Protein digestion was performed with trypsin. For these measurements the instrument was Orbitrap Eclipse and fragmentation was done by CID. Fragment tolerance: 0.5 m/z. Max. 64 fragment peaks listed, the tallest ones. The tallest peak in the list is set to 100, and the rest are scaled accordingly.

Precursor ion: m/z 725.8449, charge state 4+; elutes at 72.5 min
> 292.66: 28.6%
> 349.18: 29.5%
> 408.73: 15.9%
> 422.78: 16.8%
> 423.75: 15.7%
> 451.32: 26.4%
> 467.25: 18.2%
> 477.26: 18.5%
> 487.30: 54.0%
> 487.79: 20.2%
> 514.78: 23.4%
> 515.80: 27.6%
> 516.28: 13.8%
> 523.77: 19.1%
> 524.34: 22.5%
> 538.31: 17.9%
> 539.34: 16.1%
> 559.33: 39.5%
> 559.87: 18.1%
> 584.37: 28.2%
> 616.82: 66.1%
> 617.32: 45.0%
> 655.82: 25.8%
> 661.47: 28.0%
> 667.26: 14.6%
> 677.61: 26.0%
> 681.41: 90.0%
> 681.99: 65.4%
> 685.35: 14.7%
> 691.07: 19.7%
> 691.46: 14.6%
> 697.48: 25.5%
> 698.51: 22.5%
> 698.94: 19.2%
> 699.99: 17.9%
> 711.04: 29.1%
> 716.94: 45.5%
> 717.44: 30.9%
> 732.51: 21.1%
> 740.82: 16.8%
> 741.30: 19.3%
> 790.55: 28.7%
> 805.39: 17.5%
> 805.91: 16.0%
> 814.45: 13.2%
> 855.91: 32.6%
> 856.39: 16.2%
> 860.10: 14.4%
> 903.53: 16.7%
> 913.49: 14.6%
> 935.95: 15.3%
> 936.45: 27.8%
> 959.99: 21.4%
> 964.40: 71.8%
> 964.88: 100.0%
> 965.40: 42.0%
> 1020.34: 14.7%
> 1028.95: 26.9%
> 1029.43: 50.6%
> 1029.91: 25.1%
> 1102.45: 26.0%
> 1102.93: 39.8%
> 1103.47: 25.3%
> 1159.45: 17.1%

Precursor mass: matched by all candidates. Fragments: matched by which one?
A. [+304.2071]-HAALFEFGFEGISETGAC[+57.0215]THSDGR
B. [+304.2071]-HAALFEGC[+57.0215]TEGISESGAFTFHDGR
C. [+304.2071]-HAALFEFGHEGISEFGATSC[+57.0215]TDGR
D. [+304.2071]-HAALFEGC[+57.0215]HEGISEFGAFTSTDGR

B ([+304.2071]-HAALFEGC[+57.0215]TEGISESGAFTFHDGR). Matched b and y ions: 13 for A, 20 for B, 12 for C and 13 for D.

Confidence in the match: 99%
Fragment matches: b3++ 292.66, b4++ 349.18, b5++ 422.78, b6++ 487.30, b7++ 515.80, b3 584.37, y12++ 655.82, b4 697.48, b10++ 711.04, y6 or y14-NH3++ 732.51, y14++ 741.30, y15++ 805.39, y16++ 855.91, y17++ 935.95, y18++ 964.88, y19++ 1029.43, y20++ 1102.93, y21++ 1159.45